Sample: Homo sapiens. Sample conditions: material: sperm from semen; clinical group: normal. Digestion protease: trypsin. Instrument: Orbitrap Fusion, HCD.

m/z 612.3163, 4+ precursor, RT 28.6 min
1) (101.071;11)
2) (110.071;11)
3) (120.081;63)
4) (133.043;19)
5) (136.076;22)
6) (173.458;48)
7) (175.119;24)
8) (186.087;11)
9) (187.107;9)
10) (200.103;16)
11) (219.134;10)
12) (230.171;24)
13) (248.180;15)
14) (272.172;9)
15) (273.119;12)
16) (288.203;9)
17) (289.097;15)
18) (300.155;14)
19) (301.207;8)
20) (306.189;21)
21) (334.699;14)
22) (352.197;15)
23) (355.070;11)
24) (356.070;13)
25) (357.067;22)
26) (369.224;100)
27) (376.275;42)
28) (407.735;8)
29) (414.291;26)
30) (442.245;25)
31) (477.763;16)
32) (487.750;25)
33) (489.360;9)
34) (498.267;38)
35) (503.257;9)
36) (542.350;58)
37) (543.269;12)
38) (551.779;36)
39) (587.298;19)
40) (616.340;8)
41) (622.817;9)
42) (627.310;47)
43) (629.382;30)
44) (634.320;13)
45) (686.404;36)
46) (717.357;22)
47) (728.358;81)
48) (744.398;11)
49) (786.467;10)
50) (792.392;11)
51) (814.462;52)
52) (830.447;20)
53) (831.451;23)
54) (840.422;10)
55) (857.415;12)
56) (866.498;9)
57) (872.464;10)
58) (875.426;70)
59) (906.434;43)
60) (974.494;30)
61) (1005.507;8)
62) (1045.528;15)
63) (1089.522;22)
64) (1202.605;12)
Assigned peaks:
175.119: y1
272.172: y2
369.224: y3
498.267: y4
627.310: y5
728.358: y6
875.426: y7
487.750: y8++
1089.522: y9
1202.605: y10
301.207: b1
414.291: b2
542.350: b3
629.382: b4
686.404: b5
814.462: b6
974.494: b7
1045.528: b8
352.197: y3-NH3
857.415: y7-H2O
786.467: a6
186.087: GQ internal
200.103: AGA internal
273.119: QSG internal
289.097: QC[Carbamidomethyl] internal
300.155: ALD internal
101.071: immonium Q
120.081: immonium F
133.043: immonium C(cam)
230.171: whole tag
Candidates, best first:
1. [TMT6plex]-ALQSGQC[Carbamidomethyl]AGAALDVFTEEPPR (confidence 90%)
PTMs: a TMT 6/10/11-plex tag on the N-terminus and carbamidomethylation on C7
Explained intensity: 61%
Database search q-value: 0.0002
Species: Homo sapiens
Residues whose order the peaks leave open: G9-A11